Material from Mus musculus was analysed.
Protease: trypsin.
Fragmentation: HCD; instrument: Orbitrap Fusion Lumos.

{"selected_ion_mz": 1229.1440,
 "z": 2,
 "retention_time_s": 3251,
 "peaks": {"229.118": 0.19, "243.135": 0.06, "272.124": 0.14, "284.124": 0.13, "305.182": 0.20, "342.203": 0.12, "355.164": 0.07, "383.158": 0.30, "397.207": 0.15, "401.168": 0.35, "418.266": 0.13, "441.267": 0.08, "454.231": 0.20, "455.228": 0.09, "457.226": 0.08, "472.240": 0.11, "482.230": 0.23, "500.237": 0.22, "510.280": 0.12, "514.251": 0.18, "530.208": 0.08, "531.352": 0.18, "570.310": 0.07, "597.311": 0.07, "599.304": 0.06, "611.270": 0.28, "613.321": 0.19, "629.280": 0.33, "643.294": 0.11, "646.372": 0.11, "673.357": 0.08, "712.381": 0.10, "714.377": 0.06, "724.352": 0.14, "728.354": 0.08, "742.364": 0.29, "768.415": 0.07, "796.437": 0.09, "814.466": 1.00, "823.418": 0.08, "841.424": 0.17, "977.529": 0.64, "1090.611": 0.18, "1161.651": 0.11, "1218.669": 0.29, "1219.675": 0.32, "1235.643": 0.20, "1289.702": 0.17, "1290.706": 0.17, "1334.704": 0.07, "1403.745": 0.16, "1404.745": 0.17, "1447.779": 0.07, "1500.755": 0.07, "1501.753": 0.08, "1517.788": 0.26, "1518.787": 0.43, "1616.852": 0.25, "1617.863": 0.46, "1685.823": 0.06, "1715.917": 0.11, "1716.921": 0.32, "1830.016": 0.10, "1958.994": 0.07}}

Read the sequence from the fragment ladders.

The precursor ion at m/z 1229.1440 carries charge 2+, so its neutral mass is 2456.273 Da.

y series, C-terminal residue first, counted from water plus a proton (19.018):
y 305.182: +286.164 = an unassigned stretch
y 418.266: +113.084 = L/I
y 531.352: +113.086 = L/I
y 646.372: +115.020 = D
y 814.466: +168.094 = a gap that could be A + P
y 977.529: +163.063 = Y
y 1090.611: +113.082 = L/I
y 1161.651: +71.040 = A
y 1218.669: +57.018 = G
y 1289.702: +71.033 = A
y 1403.745: +114.043 = N
y 1517.788: +114.043 = N
y 1616.852: +99.064 = V
y 1715.917: +99.065 = V
Subtracting the last y ion from MH+: 741.36 = an unassigned stretch

Reading from the N-terminal end, the b series starts at a proton (1.007):
b2 229.118: +228.111 = a gap that could be D + L/I, or E + V, or M + P
b4 401.168: +172.050 = a gap that could be D + G
b5 500.237: +99.069 = V
b6 629.280: +129.043 = E
b7 742.364: +113.084 = L/I
b8 841.424: +99.060 = V

These singly charged ions give only part of the sequence: {228.111}{172.050}VELVVNNAGALY{168.094}DLL{286.164}. Read L as L or I.

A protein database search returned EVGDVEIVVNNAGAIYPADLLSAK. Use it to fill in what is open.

228.111: EV, 228.111 by calculation
172.050: GD, 172.048 by calculation
168.094: PA, 168.090 by calculation
286.164: SAK, 286.164 by calculation
Whole peptide: calculated 2456.280 Da, measured 2456.273.

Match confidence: almost certain, 99%
Matched peaks: b2 at 229.12, internal EI at 243.14, internal VGD at 272.12, internal PAD at 284.12, y3 at 305.18, internal VEI at 342.20, b4-H2O at 383.16, internal PADL at 397.21, b4 at 401.17, y4 at 418.27, internal VEIV at 441.27, internal DVEI at 457.23, a5 at 472.24, b5-H2O at 482.23, b5 at 500.24, y5 at 531.35, b6-H2O at 611.27, b6 at 629.28, y6 at 646.37, b7-H2O at 724.35, b7 at 742.36, y8 at 814.47, b8-H2O at 823.42, b8 at 841.42, y9 at 977.53, y10 at 1090.61, y11 at 1161.65, y12 at 1218.67, y12 iso1 at 1219.68, y13 at 1289.70, y13 iso1 at 1290.71, y14 at 1403.75, y14 iso1 at 1404.75, y15-NH3 at 1500.76, y15-NH3 iso1 at 1501.75, y15 at 1517.79, y15 iso1 at 1518.79, y16 at 1616.85, y16 iso1 at 1617.86, y17 at 1715.92